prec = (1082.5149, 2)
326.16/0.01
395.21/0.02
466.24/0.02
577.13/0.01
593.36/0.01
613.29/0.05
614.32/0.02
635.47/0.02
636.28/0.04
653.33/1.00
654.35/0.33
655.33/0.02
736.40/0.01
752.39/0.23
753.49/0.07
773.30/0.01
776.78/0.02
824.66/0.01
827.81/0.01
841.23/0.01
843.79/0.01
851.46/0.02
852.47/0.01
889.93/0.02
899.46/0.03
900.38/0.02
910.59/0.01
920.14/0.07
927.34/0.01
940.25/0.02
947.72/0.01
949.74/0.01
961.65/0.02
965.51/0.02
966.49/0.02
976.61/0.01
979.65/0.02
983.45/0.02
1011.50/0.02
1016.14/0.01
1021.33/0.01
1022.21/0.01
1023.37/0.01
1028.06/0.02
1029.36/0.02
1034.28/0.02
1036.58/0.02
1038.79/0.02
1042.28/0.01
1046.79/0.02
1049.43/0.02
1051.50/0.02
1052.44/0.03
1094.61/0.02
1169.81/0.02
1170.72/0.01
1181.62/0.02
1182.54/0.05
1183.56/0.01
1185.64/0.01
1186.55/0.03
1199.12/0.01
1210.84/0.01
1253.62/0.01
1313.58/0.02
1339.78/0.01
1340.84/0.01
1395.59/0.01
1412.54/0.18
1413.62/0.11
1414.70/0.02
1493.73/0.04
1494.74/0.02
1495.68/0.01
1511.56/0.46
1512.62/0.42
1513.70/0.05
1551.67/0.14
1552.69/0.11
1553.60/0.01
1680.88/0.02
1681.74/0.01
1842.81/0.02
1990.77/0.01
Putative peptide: [Delta:H(2)C(2)]-DAISAEPDSASDQVVPSFFR
Confidence: 85%
Mass error: +1.5 ppm
Share of listed intensity explained: 78%
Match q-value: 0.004
Organism: Trypanosoma cruzi
Neutral mass: 2163.015 Da
Fragment annotation: b6 at 613.29, b6+i at 614.32, y5-H2O at 635.47, y5-NH3 at 636.28, y5 at 653.33, y5+i at 654.35, y6 at 752.39, y6+i at 753.49, y14^2 at 776.78, y7 at 851.46, y7+i at 852.47, y17^2 at 920.14, y8 at 979.65, b10 at 983.45, b11-H2O at 1052.44, b14 at 1412.54, b14+i at 1413.62, b15-H2O at 1493.73, b15 at 1511.56, b15+i at 1512.62, y14 at 1551.67, y14+i at 1552.69, y15 at 1680.88, y15+i at 1681.74

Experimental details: The material is from Trypanosoma cruzi Dm28c. Experimental condition: strain: Dm28c; treatment: pull-down bait TcSub2. Digest: trypsin. What were the spectra measured on? LTQ Orbitrap XL ETD. Low-resolution MS/MS; allow 0.5 m/z on fragment masses.